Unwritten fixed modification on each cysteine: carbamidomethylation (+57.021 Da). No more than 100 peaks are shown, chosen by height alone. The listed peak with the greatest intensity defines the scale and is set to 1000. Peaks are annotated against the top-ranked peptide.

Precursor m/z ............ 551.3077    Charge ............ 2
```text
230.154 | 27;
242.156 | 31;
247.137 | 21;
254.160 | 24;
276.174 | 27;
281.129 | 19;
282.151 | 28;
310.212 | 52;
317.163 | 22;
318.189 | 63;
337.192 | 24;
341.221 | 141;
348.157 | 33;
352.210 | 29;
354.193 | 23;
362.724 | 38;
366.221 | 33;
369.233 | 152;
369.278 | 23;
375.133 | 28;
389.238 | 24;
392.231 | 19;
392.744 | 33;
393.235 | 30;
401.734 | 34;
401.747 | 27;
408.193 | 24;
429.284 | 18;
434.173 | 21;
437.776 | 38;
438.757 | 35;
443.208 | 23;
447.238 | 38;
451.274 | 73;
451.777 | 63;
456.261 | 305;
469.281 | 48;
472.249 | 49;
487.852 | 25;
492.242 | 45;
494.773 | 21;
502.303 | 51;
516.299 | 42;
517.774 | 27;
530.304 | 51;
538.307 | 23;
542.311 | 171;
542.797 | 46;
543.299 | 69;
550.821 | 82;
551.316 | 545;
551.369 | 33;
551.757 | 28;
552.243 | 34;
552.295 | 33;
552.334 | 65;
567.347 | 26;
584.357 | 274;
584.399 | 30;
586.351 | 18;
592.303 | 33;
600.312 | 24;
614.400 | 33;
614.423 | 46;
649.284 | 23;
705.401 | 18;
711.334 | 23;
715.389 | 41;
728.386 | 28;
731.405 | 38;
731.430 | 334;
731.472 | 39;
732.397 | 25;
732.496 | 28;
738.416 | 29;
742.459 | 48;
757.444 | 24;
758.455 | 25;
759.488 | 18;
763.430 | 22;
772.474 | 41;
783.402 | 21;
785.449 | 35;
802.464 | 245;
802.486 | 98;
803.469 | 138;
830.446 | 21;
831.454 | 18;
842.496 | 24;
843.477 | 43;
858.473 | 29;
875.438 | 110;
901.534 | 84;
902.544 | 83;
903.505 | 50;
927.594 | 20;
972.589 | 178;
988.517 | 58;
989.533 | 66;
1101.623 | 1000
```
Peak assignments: 282.15 = b3-H2O | 366.22 = y6²⁺ | 369.23 = y3 | 401.73 = y7²⁺ | 451.27 = y8²⁺ | 451.78 = y8²⁺ iso1 | 456.26 = y4 | 542.31 = p-H2O²⁺ | 542.80 = p-NH3²⁺ | 584.36 = y5 | 715.39 = b7-H2O | 731.43 = y6 | 802.46 = y7 | 803.47 = y7 iso1 | 830.45 = b8 | 831.45 = b8 iso1 | 901.53 = y8 | 902.54 = y8 iso1
Best candidate: EAVAFKSPPR (very strong)
Modified residues: none
Calculated mass: 1100.5978 Da
Error: +2.7 ppm
Explained intensity: 32%
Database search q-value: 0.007
Precursor neutral mass: 1100.601 Da
Order not shown by the fragments: E1-A2, P9-R10

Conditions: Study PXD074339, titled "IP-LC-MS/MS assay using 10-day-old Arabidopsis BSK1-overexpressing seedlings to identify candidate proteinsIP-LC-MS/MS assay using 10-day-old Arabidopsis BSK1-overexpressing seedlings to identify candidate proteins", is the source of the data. Taxonomy: Arabidopsis thaliana. The proteins were cleaved with trypsin. Instrument = timsTOF Pro; fragmentation = CID.